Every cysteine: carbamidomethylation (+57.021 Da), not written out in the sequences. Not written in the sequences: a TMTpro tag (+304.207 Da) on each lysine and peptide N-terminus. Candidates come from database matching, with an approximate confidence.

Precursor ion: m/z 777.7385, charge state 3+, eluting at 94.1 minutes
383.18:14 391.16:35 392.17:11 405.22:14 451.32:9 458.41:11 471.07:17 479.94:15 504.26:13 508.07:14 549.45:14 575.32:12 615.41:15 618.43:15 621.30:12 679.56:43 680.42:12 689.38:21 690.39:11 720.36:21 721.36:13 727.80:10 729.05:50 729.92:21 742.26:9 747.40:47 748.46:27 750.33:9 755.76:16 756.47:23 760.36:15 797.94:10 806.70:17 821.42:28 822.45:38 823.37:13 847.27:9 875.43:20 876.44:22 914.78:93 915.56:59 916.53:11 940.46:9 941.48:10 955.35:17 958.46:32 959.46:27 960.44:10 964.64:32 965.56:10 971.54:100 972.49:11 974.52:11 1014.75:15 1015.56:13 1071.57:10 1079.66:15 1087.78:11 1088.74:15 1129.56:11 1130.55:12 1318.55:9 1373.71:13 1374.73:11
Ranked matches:
- ALEEPAVDMLHTVTDMVR - secure, 99%
PTMs: only the fixed ones
Chemical formula: C94[13C]7H168N24[15N]2O32S2
Calculated mass: 2330.1935 Da
Precursor error: +0.1 ppm
Intensity explained: 23%
Protein: Interferon-induced GTP-binding protein Mx1 (MX1, P20591)
Observed mass: 2330.194 Da
Fragment annotation: 747.40 b4 | 958.46 y8 | 821.42 y7 | 748.46 b4 isotope | 720.36 y6 | 806.70 b12^2+ | 479.94 y8^2+ | 618.43 b3 | 405.22 y3 | 1373.71 b10 | 621.30 y5 | 1374.73 b10 isotope | 1129.56 b8 | 941.48 y8-NH3 | 1071.57 y9 | 940.46 y8-H2O

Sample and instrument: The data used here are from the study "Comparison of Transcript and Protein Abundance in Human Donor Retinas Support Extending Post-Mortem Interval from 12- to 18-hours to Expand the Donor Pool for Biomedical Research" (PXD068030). organism=Homo sapiens. Recorded for this sample: material: retina (macular punch inferior to fovea); mixed in multiplex: post-mortem interval 12 h and 18 h, 7 donors; fraction: high pH fraction 25% acetonitrile. Protease: trypsin. Fragment spectra were generated by CID and measured on Orbitrap Eclipse. The fragment scans are low resolution (about ±0.5 m/z).